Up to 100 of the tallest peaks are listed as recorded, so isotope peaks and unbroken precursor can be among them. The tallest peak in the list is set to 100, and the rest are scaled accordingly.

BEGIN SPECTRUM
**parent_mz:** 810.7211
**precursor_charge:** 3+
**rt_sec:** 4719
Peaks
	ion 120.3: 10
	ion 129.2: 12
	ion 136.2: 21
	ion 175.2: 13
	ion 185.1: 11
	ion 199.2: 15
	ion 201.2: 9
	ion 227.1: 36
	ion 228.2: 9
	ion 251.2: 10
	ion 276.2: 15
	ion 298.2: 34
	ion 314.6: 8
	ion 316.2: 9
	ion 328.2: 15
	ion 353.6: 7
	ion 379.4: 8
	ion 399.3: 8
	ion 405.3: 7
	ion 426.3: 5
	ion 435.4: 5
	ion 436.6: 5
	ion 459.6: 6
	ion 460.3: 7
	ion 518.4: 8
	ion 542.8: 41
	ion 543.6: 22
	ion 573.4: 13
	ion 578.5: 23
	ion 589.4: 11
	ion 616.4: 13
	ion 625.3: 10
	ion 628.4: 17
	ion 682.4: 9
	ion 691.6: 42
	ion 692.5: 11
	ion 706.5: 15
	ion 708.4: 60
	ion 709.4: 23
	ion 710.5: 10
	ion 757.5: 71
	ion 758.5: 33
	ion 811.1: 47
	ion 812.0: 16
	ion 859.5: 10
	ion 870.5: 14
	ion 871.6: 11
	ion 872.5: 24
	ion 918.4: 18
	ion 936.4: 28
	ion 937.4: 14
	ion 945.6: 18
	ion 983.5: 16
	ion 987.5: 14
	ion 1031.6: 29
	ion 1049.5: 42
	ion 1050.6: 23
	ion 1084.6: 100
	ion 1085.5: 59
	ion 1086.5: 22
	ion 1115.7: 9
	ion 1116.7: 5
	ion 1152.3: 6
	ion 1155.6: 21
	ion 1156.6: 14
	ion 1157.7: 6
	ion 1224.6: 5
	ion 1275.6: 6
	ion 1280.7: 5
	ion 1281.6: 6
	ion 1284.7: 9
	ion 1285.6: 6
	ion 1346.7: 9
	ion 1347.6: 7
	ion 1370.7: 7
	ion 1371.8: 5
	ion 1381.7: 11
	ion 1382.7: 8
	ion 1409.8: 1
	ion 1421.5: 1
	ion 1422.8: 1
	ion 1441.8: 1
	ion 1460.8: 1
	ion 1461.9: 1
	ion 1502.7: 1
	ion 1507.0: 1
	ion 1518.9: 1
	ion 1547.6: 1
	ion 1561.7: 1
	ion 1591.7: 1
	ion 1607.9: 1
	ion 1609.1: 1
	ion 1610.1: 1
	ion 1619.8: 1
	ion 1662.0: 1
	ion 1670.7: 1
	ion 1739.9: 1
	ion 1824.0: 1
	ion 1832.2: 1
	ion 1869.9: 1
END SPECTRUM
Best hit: SRSELC(+31.99)LDLPEAPDDPAALETR
P(correct): 90%
Modifications: dioxidation on C6 | Chemical formula: C100H164N28O40S | Mass error: +1.4 ppm | Bonds covered: 16 of 21 | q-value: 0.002 | Protein match: KN motif and ankyrin repeat domain-containing protein 2 (Kank2, Q8BX02) | Species: Mus musculus | Observed mass: 2429.141 Da | Order not shown by the fragments: S1-E4, L7-D8, P16-A17
Peaks accounted for:
y1	175.2
b2-NH3	227.1
y2	276.2
y7^2	379.4
y3	405.3
b4	460.3
y4	518.4
y10^2	542.8
b5	573.4
y11^2	578.5
y5	589.4
y13-H2O^2	682.4
y13^2	691.6
b6	708.4
b6 13C	709.4
y7	757.5
y7 13C	758.5
y8	872.5
b8-H2O	918.4
b8	936.4
b8 13C	937.4
y9	987.5
b9-H2O	1031.6
b9	1049.5
y10	1084.6
y10 13C	1085.5
y11	1155.6
y11 13C	1156.6
b11	1275.6
y12	1284.7
y12 13C	1285.6
b12	1346.7
b12 13C	1347.6
y13	1381.7
y13 13C	1382.7

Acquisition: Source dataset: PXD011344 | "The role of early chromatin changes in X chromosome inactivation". organism=Mus musculus. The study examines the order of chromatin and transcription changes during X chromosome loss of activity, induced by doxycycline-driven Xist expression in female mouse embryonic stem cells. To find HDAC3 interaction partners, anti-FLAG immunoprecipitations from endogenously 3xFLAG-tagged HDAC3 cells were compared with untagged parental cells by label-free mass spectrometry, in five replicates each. The sample was digested using trypsin. Spectra were recorded on Orbitrap Fusion using HCD fragmentation. Expect fragment mass errors of up to 0.5 m/z.